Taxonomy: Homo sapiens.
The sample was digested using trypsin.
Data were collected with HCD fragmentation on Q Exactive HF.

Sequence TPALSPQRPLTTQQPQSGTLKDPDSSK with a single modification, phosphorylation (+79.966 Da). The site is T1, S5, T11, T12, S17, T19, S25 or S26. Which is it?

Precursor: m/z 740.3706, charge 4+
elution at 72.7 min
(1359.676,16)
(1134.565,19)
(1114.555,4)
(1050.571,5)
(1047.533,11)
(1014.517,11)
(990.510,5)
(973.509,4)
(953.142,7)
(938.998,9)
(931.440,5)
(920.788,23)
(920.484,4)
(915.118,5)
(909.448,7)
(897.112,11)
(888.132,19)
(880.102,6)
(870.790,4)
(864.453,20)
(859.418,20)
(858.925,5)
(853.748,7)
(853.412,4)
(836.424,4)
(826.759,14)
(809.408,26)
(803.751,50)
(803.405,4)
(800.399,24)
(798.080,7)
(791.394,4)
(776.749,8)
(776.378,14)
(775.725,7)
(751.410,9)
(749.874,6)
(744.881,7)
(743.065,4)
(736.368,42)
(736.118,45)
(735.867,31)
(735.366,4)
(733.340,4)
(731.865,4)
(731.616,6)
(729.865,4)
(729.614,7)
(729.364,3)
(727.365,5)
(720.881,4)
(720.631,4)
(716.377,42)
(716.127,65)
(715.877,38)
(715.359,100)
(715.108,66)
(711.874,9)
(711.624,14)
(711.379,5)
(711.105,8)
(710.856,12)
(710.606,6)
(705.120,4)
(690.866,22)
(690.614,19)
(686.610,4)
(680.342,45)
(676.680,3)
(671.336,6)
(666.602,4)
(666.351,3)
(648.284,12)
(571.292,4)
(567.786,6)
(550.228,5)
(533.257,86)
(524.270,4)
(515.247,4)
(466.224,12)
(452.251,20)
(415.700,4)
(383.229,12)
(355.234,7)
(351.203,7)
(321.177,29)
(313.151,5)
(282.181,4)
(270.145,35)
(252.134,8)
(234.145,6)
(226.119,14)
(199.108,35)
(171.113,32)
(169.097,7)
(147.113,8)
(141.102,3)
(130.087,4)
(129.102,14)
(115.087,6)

The modified residue is S5: TPALS(ph)PQRPLTTQQPQSGTLKDPDSSK. The fragment evidence, b2 at 199.108, b3 at 270.145 and y25^3 at 920.788, agrees with S5 but not with T1. Agreement with b8^2 at 466.224, y22^3 at 803.751 and y19^2 at 1014.517 is found for S5 but not for T11. The modification must be on S5, not on T12, to fit b8^2 at 466.224, y22^3 at 803.751 and y19^2 at 1014.517.

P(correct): 99%
Assigned peaks: 147.113 is y1, 234.145 is y2, 321.177 is y3, 533.257 is y5, 648.284 is y6, 776.378 is y7, 990.510 is y9, 1047.533 is y10, 524.270 is y10^2, 1134.565 is y11, 567.786 is y11^2, 1359.676 is y13, 680.342 is y13^2, 858.925 is y16^2, 909.448 is y17^2, 1014.517 is y19^2, 676.680 is y19^3, 803.751 is y22^3, 859.418 is y23^3, 897.112 is y24^3, 920.788 is y25^3, 953.142 is y26^3, 715.108 is y26^4, 199.108 is b2, 270.145 is b3, 383.229 is b4, 550.228 is b5, 931.440 is b8, 466.224 is b8^2, 571.292 is b10^2, 736.368 is b13^2, 800.399 is b14^2, 809.408 is b22^3, 880.102 is b24^3, 129.102 is y1-H2O, 130.087 is y1-NH3, 515.247 is y5-H2O, 671.336 is y13-H2O^2, 735.366 is y14-H2O^2, 252.134 is b3-H2O, 452.251 is b5-H3PO4, 727.365 is b13-H2O^2, 751.410 is b14-H3PO4^2, 791.394 is b14-H2O^2, 171.113 is a2, 355.234 is a4, 715.877 is prec-H3PO4^4, 735.867 is prec-H2O^4, 736.118 is prec-NH3^4, 141.102 is int PA-CO, 169.097 is int PA, 226.119 is int PQ, 282.181 is int PAL, 313.151 is int PQS, 715.359 is y26^4 13C, 716.127 is prec-H3PO4^4 13C, 716.377 is prec-H3PO4^4 13C2